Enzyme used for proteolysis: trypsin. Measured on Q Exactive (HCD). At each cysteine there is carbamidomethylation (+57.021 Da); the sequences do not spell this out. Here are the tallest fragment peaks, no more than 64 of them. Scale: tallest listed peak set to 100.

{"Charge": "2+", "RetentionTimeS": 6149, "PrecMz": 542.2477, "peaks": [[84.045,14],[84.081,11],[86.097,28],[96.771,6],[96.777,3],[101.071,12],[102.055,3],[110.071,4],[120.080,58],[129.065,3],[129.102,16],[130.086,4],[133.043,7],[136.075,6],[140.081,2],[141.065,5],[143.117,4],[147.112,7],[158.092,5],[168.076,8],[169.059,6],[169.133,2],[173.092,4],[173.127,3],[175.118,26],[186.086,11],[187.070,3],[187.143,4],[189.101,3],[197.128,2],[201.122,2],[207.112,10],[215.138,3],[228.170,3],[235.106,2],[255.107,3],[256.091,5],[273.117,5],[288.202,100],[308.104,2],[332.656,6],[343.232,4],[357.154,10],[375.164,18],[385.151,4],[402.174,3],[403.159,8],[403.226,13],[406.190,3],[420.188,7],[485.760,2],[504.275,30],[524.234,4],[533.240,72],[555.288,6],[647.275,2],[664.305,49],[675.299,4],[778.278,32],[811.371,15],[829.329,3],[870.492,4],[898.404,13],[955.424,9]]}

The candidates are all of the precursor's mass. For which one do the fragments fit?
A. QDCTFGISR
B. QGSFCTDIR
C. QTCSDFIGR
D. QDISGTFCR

Candidate B. In terms of matched b and y ions, the counts are 2 for A, 13 for B, 2 for C and 2 for D.

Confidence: high, 99%
What each peak is: [(84.045, "imm(Q-17)"), (86.097, "imm(L/I)"), (101.071, "a1"), (120.080, "imm(F)"), (133.043, "imm(C(cam))"), (158.092, "a2"), (168.076, "b2-18"), (169.059, "b2-17"), (175.118, "y1"), (186.086, "b2"), (207.112, "internal-SF-28"), (235.106, "internal-SF"), (255.107, "b3-18"), (256.091, "b3-17"), (273.117, "b3"), (288.202, "y2"), (308.104, "internal-FC"), (332.656, "y5(2+)"), (402.174, "b4-18"), (403.159, "b4-17"), (403.226, "y3"), (406.190, "y6(2+)"), (420.188, "b4"), (504.275, "y4"), (533.240, "precursor-18(2+)"), (647.275, "y5-17"), (664.305, "y5"), (778.278, "b7-18"), (811.371, "y6"), (898.404, "y7"), (955.424, "y8")]